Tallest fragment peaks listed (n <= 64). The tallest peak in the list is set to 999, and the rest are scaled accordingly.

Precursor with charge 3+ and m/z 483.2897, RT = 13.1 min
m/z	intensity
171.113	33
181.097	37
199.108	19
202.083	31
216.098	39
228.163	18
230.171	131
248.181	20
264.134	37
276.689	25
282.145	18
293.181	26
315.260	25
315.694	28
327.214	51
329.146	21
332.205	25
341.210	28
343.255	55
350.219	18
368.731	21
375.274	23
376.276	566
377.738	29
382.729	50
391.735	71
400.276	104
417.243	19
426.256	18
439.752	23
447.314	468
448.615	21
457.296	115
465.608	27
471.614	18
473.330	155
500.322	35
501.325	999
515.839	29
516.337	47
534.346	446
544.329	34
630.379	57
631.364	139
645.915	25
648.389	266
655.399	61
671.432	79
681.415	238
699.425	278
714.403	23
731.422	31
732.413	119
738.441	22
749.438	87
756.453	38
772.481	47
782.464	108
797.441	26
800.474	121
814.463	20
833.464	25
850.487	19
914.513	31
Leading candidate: [TMT6plex]-LGTPTTNSAK[TMT6plex]
Match confidence: 0.99
Modifications: a TMT 6/10/11-plex tag on the N-terminus and a TMT 6/10/11-plex tag on K10
Bond coverage: 9 of 9
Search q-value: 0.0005
Protein: Uncharacterized protein (CHLRE_11g467725v5, A8JEF5)
Precursor neutral mass: 1446.847 Da
Residues whose order the peaks leave open: none
What each peak is:
ion	m/z
y1+ +K[TMT6plex]	376.276
y2+ +A	447.314
y3+ +S	534.346
y4+ +N	648.389
y5+ +T	749.438
y6+ +T	850.487
b1+ +[TMT6plex]-L	343.255
b2+ +G	400.276
b3+ +T	501.325
b5+ +PT	699.425
b6+ +T	800.474
b7+ +N	914.513
y3-H2O+	516.337
y4-H2O+	630.379
y4-NH3+	631.364
y4-H2O++	315.694
y5-H2O+	731.422
y5-NH3+	732.413
y6-NH3+	833.464
b5-H2O+	681.415
b6-H2O+	782.464
a1+	315.260
a3+	473.330
a5+	671.432
a6+	772.481
int(TP-CO)	171.113
int(TP-H2O)	181.097
int(TP)	199.108
int(NS)	202.083
int(TN)	216.098
tag ion	230.171

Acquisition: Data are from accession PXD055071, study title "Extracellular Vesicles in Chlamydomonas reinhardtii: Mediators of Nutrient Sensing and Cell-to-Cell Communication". Sample source (organism): Chlamydomonas reinhardtii. Conditions of this sample: material: extracellular vesicles from culture medium. Proteolysis: trypsin. Peptides were fragmented with HCD and the spectra were recorded on Orbitrap Fusion.